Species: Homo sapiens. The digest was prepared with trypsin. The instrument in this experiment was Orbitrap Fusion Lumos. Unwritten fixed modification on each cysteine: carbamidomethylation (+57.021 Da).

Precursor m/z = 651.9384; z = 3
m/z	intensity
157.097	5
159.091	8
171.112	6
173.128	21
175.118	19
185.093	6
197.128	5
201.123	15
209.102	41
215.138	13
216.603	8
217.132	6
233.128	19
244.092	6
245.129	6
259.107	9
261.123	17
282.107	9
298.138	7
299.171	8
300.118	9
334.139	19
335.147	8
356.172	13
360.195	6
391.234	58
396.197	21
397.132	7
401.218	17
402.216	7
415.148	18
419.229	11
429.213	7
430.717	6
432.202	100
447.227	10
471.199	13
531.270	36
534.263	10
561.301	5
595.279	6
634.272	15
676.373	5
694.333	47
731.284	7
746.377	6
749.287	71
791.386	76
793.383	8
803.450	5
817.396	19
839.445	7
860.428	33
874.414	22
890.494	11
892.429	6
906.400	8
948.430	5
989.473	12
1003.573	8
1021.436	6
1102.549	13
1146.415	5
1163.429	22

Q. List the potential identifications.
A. AHFDYDPSDDPYVPCR (prob. 0.99)

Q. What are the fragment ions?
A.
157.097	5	int PS-CO
159.091	8	?
171.112	6	?
173.128	21	?
175.118	19	y1
185.093	6	int PS
197.128	5	int VP
201.123	15	?
209.102	41	b2
215.138	13	?
216.603	8	y3++
217.132	6	?
233.128	19	int PY-CO
244.092	6	?
245.129	6	?
259.107	9	?
261.123	17	int PY
282.107	9	int DPS-H2O
298.138	7	?
299.171	8	?
300.118	9	int DPS
334.139	19	?
335.147	8	y2
356.172	13	b3
360.195	6	?
391.234	58	?
396.197	21	y6++
397.132	7	?
401.218	17	?
402.216	7	?
415.148	18	int DPSD
419.229	11	?
429.213	7	?
430.717	6	?
432.202	100	y3
447.227	10	?
471.199	13	b4
531.270	36	y4
534.263	10	?
561.301	5	?
595.279	6	?
634.272	15	?
676.373	5	?
694.333	47	y5
731.284	7	b6-H2O
746.377	6	?
749.287	71	b6
791.386	76	y6
793.383	8	?
803.450	5	?
817.396	19	?
839.445	7	?
860.428	33	?
874.414	22	?
890.494	11	?
892.429	6	?
906.400	8	y7
948.430	5	?
989.473	12	?
1003.573	8	?
1021.436	6	y8
1102.549	13	?
1146.415	5	?
1163.429	22	b10
Another precursor seems to contribute: TVIEPMASEGLR (2+), giving 201.123 b2, 561.301 y5, 860.428 y8, 989.473 y9, 1102.549 y10